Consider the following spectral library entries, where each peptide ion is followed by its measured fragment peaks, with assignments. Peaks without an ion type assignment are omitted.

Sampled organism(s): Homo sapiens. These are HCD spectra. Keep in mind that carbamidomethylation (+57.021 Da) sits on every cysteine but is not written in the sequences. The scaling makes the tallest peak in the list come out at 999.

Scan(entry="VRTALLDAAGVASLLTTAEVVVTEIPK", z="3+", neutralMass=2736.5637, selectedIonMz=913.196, x=[102.056,129.102,145.097,147.113,173.092,183.111,201.124,226.154,244.166,286.176,357.248,399.259,486.292,587.334,686.409,785.468,884.536,1013.599,1084.612,1185.660,1286.715,1399.781], y=[90,103,368,258,570,76,89,98,999,529,135,139,88,274,259,464,259,532,409,281,414,122], ion=["imm. E","y1-H2O","TA-CO internal","y1","TA internal","SL-H2O internal","SL internal","y2-H2O","y2","TAL internal","y3","TALL internal","y4","y5","y6","y7","y8","y9","y10","y11","y12","y13"])
Probability correct: 99%

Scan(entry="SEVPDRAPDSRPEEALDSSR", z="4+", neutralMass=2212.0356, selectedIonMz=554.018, x=[158.092,175.119,189.087,199.107,201.123,217.082,227.103,229.118,244.140,245.125,316.150,349.183,369.186,440.227,464.209,502.237,562.610,577.295,623.804,633.304,633.639,648.329,652.304,666.327,709.342,729.844,765.361,777.369,892.413,906.409,1003.469], y=[51,167,607,97,51,999,71,31,39,32,45,324,62,79,96,69,111,42,893,703,984,53,419,313,38,52,50,40,46,45,155], ion=["y1-NH3","y1","a2","PE-CO internal","EV-CO internal","b2","PE internal","EV internal","y2-H2O","y2-NH3","b3","y3","b7-H2O(2+)","PDRA internal","y4","y9(2+)","y15(3+)","y5","y11(2+)","y17(3+)","y17(3+) isotope","y6","PDRAPD internal","y18(3+)","y19(3+)","y13(2+)","y14(2+)","y7","y16-NH3(2+)","y8","y9"])
Probability correct: 99%